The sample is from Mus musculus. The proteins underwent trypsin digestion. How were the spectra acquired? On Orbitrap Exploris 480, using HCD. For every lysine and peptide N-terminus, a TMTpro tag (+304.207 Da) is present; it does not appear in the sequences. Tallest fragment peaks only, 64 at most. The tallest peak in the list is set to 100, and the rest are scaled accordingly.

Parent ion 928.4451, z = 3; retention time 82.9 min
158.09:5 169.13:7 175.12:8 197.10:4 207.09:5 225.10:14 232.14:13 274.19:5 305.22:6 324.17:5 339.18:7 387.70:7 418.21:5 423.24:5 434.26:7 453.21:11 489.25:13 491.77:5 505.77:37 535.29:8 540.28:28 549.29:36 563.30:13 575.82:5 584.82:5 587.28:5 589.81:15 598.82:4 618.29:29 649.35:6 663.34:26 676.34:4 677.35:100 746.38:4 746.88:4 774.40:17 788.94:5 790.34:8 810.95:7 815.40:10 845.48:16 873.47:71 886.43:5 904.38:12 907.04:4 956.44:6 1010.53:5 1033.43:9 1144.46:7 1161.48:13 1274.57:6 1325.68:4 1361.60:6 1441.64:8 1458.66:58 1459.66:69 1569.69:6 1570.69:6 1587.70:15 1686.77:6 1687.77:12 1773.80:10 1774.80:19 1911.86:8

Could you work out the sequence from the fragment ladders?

The 3+ precursor ion, m/z 928.4451, has neutral mass 2782.313 Da.

Beginning at water plus a proton (19.018), read the y ions from the C-terminus:
y1 175.12: +156.10 = R
y2 232.14: +57.02 = G
y? 418.21: +186.07 = a gap consistent with W, or A + D, or E + G
y? 489.25: +71.04 = A
y? 618.29: +129.04 = E
y? 790.34: +172.05 = a gap consistent with D + G
y? 904.38: +114.04 = N
y? 1033.43: +129.05 = E
y? 1161.48: +128.05 = Q
y? 1274.57: +113.09 = L/I
y? 1361.60: +87.03 = S
y? 1458.66: +97.06 = P
y? 1587.70: +129.04 = E
y? 1686.77: +99.07 = V
y? 1773.80: +87.03 = S
MH+ exceeds the last y ion by 1009.52, corresponding to an open gap

b series | from N-terminus | start H+ (1.007):
b1 434.26: +433.25 = E with the terminal +304.21
b2 563.30: +129.04 = E
b3 677.35: +114.05 = N
b4 774.40: +97.05 = P
b5 873.47: +99.07 = V
b6 1010.53: +137.06 = H
b? 1325.68: +315.15 = an open gap

Putting the steps together: EENPVHSVEPSLQEN<172.05>EA<186.07>GR. This is not a full sequence. Any L could be I.

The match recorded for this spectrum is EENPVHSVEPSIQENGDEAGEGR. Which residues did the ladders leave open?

GD weighs 172.048, for the gap of 172.05.
GE weighs 186.064, for the gap of 186.07.
Whole peptide: calculated 2782.297 Da, measured 2782.313.

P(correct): 99%
Matched peaks:
158.09  y1-NH3
175.12  y1
197.10  int(HS-CO)
207.09  int(HS-H2O)
225.10  int(HS)
232.14  y2
305.22  intact tag
324.17  int(VHS)
418.21  y4
423.24  int(VHSV)
434.26  b1
453.21  int(HSVE)
489.25  y5
505.77  b6 2+
540.28  b7-H2O 2+
549.29  b7 2+
563.30  b2
589.81  b8-H2O 2+
598.82  b8 2+
618.29  y6
649.35  a3
663.34  b9 2+
677.35  b3
746.38  b11-H2O 2+
746.88  b11-NH3 2+
774.40  b4
790.34  y8
845.48  a5
873.47  b5
904.38  y9
1010.53  b6
1033.43  y10
1144.46  y11-NH3
1161.48  y11
1274.57  y12
1325.68  b9
1361.60  y13
1441.64  y14-NH3
1458.66  y14
1459.66  y14 13C
1569.69  y15-H2O
1570.69  y15-H2O 13C
1587.70  y15
1686.77  y16
1687.77  y16 13C
1773.80  y17
1774.80  y17 13C